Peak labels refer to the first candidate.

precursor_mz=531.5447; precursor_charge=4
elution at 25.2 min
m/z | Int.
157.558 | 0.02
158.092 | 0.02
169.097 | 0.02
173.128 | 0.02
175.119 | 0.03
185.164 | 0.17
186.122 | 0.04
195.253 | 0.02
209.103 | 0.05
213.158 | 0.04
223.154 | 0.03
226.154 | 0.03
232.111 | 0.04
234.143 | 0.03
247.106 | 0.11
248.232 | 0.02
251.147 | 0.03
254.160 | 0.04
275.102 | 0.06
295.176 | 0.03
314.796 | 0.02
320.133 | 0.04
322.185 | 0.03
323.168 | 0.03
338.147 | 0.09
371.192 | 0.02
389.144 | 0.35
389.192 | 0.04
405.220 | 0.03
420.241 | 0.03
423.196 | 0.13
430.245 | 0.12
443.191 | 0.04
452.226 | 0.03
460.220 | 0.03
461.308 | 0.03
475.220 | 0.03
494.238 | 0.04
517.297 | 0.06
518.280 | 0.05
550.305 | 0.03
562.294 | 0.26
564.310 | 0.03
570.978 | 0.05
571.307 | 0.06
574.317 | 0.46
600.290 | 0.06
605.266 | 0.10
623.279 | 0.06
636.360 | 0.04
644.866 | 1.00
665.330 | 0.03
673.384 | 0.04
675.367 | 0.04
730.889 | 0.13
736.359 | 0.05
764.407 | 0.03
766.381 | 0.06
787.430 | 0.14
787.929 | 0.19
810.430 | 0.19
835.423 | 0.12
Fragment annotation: y1 at 175.119; y5 at 600.290; y7 at 810.430; y11^2+ at 644.866; y11^3+ at 430.245; y13^2+ at 730.889; y14^2+ at 787.430; y15^3+ at 570.978; y18^3+ at 675.367; b2 at 213.158; b5 at 550.305; b8 at 835.423; y1-17 at 158.092; y2-18 at 254.160; y11-17^2+ at 636.360; a2 at 185.164; int PA at 169.097; int AH at 209.103; int HL-28 at 223.154; int PK at 226.154; int HL at 251.147; int EAH-18 at 320.133; int AHL at 322.185; int EAH at 338.147; int HLGD at 423.196; y14^2+ M+1 at 787.929
Interpretation: VLEAHLGDPKPRPLPAC(cam)PR, secure, 99%
Mods: carbamidomethylation on C17
Calculated monoisotopic mass: 2122.1470 Da
Precursor mass error: +1.3 ppm
Protein: Membrane-bound transcription factor site-1 protease (MBTPS1, Q14703)
Protein's organism: Homo sapiens
Measured neutral mass: 2122.150 Da
Residues whose order the peaks leave open: E3-A4, G7-D8, P9-R12, P13-L14, P15-P18

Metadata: The sample was prepared from Homo sapiens. The enzyme used for digestion was trypsin. How were the ions fragmented? By HCD.